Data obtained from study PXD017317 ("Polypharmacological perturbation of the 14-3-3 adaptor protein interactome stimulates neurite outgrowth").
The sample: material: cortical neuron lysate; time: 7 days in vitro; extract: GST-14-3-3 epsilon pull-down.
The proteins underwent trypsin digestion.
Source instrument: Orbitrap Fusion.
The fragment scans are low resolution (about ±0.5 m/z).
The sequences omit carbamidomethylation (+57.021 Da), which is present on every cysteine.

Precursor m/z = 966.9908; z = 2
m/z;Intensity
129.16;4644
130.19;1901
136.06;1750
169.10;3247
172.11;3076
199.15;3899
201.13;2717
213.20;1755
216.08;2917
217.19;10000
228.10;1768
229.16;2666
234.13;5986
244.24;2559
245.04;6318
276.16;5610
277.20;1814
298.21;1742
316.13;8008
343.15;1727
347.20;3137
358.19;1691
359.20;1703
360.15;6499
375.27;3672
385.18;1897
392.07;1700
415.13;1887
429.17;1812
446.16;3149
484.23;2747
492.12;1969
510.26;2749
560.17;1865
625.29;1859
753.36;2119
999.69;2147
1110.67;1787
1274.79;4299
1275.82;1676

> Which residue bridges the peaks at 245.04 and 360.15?
The interval measures 115.11 and matches aspartate (D), residue mass 115.03.

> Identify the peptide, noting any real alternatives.
- MLDEAVFQVFKDYISK	99%

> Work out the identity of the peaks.
234.13 (y2 +SK); 347.20 (y3 +I); 510.26 (y4 +Y); 625.29 (y5 +D); 753.36 (y6 +K); 999.69 (y8 +VF); 1274.79 (y10 +FQ); 245.04 (b2 +ML); 360.15 (b3 +D); 560.17 (b5 +EA); 129.16 (y1-H2O); 216.08 (y2-H2O); 228.10 (b2-NH3); 343.15 (b3-NH3); 217.19 (a2); 136.06 (imm Y); 1275.82 (y10 M+1)

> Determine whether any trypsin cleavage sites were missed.
Yes, 1; the enzyme did not cut after K11.

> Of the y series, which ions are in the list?
y2, y3, y4, y5, y6, y8 and y10.

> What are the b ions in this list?
b2, b3 and b5.

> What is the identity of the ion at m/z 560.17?
The ion b5 gives the peak at m/z 560.17; it corresponds to the first 5 residues (MLDEA), charge 1+.